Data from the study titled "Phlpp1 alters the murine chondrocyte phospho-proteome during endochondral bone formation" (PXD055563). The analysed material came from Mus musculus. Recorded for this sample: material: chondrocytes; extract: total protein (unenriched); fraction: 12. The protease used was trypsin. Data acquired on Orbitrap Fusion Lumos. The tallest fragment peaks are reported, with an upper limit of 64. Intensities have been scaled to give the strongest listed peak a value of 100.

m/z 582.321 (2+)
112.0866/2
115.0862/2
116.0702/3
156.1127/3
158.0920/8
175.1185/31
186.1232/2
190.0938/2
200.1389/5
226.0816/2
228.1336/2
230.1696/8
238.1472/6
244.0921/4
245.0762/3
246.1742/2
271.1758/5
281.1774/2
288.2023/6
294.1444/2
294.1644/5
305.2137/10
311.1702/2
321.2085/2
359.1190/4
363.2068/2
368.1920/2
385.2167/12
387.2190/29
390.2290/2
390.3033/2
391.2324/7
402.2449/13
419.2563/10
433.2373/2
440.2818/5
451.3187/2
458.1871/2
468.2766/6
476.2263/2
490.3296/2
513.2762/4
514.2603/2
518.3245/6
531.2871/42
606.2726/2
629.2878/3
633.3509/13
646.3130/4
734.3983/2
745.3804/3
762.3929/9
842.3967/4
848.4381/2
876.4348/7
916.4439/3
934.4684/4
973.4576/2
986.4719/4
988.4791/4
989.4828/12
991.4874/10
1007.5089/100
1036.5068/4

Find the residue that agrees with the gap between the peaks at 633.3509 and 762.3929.
Taking the difference yields 129.0420, in agreement with glutamate (E), residue mass 129.0426.

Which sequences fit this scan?
[TMTpro]-NVDENIR
Match probability: 99%
Other contenders: none

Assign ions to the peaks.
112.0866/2 [R-NH3 immonium]
115.0862/2 [unknown]
116.0702/3 [unknown]
156.1127/3 [unknown]
158.0920/8 [y1-NH3+]
175.1185/31 [y1+]
186.1232/2 [unknown]
190.0938/2 [unknown]
200.1389/5 [unknown]
226.0816/2 [unknown]
228.1336/2 [unknown]
230.1696/8 [unknown]
238.1472/6 [unknown]
244.0921/4 [unknown]
245.0762/3 [unknown]
246.1742/2 [unknown]
271.1758/5 [y2-NH3+]
281.1774/2 [unknown]
288.2023/6 [y2+]
294.1444/2 [unknown]
294.1644/5 [unknown]
305.2137/10 [tag ion]
311.1702/2 [unknown]
321.2085/2 [unknown]
359.1190/4 [int(DEN)]
363.2068/2 [unknown]
368.1920/2 [unknown]
385.2167/12 [y3-NH3+]
387.2190/29 [unknown]
390.2290/2 [unknown]
390.3033/2 [unknown]
391.2324/7 [unknown]
402.2449/13 [y3+]
419.2563/10 [b1+]
433.2373/2 [unknown]
440.2818/5 [unknown]
451.3187/2 [unknown]
458.1871/2 [int(VDEN)]
468.2766/6 [unknown]
476.2263/2 [unknown]
490.3296/2 [a2+]
513.2762/4 [y4-H2O+]
514.2603/2 [y4-NH3+]
518.3245/6 [b2+]
531.2871/42 [y4+]
606.2726/2 [unknown]
629.2878/3 [y5-NH3+]
633.3509/13 [b3+]
646.3130/4 [y5+]
734.3983/2 [a4+]
745.3804/3 [y6+]
762.3929/9 [b4+]
842.3967/4 [unknown]
848.4381/2 [a5+]
876.4348/7 [b5+]
916.4439/3 [unknown]
934.4684/4 [unknown]
973.4576/2 [unknown]
986.4719/4 [unknown]
988.4791/4 [unknown]
989.4828/12 [unknown]
991.4874/10 [unknown]
1007.5089/100 [unknown]
1036.5068/4 [unknown]